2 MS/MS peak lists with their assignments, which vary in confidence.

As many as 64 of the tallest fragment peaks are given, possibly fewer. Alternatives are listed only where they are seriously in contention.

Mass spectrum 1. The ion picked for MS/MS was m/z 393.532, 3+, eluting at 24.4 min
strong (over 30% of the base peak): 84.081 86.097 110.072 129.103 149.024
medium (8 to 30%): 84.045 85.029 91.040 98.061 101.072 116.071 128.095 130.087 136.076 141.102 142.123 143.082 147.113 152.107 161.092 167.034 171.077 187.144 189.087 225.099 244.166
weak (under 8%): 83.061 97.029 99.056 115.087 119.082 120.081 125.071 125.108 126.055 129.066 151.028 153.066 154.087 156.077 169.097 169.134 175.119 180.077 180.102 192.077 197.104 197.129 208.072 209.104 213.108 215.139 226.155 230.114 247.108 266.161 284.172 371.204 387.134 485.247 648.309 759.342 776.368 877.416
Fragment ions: 84.045 [Q-NH3 immonium]; 84.081 [K-NH3 immonium]; 86.097 [L/I immonium]; 101.072 [Q immonium]; 110.072 [H immonium]; 129.103 [y1-H2O]; 130.087 [y1-NH3]; 136.076 [Y immonium]; 147.113 [y1]; 187.144 [a2]; 197.129 [b2-H2O]; 215.139 [b2]; 266.161 [y2-H2O]; 284.172 [y2]; 371.204 [y3]; 485.247 [y4]; 648.309 [y5]; 759.342 [y6-NH3]; 776.368 [y6]; 877.416 [y7]
First choice: LTSTQYNSHK (high)

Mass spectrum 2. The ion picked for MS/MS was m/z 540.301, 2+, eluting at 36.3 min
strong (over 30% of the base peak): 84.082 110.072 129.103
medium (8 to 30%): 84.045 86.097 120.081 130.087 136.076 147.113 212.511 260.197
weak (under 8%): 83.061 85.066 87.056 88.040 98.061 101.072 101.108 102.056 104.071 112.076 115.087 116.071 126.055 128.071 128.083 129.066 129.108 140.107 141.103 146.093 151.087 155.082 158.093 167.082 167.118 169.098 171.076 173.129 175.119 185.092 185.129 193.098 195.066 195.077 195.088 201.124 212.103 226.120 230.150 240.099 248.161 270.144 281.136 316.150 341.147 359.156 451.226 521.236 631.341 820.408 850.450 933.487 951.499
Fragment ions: 84.082 [K-NH3 immonium]; 86.097 [L/I immonium]; 88.040 [D immonium]; 101.108 [a1]; 129.103 [y1-H2O]; 130.087 [y1-NH3]; 147.113 [y1]; 230.150 [b2]; 260.197 [y2]; 316.150 [internal-TVD]; 820.408 [b8]; 850.450 [y8]; 933.487 [b9]; 951.499 [y9]
First choice: KTSSTTVDLK (low)

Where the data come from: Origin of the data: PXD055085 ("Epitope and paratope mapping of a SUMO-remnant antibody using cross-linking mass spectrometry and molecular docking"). Sample: Oryctolagus sp. 'Rabbit_OD'. The study characterises a rabbit SUMO-remnant antibody that enriches peptides carrying the NQTGG remnant. It uses de novo sequencing of the antibody after digestion with different proteases, and cross-linking of the antibody with NQTGG-containing peptides, to map the paratope and key residues in the complementarity-determining regions. Experimental condition: material: purified SUMO-remnant antibody; dose: 1 µg antibody; extract: trypsin digest. Digestion was done with trypsin. The peptide ions were fragmented by HCD.